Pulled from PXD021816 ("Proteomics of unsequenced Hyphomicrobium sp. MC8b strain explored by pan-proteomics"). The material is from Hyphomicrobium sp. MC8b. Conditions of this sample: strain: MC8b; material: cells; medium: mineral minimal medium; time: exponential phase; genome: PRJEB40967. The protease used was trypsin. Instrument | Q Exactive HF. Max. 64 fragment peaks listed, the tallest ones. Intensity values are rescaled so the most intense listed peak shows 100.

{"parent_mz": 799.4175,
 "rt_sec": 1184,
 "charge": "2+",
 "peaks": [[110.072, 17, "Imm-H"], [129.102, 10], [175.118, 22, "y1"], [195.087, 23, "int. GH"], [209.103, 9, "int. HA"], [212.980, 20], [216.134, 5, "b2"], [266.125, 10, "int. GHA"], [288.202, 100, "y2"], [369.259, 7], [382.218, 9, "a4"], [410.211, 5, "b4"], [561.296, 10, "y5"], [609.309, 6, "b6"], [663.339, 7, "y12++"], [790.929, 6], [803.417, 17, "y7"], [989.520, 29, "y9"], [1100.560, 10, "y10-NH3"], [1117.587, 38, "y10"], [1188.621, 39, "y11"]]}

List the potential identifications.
{"SKGHAQSVIETGDLR": "99%"}

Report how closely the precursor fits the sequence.
The error is -1.0 ppm, given a calculated m/z of 799.4183.

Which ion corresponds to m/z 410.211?
Identity of m/z 410.211: b4 - the first 4 residues (SKGH), charge 1+.

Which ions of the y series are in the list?
y1, y2, y5, y7, y9, y10, y11 and y12.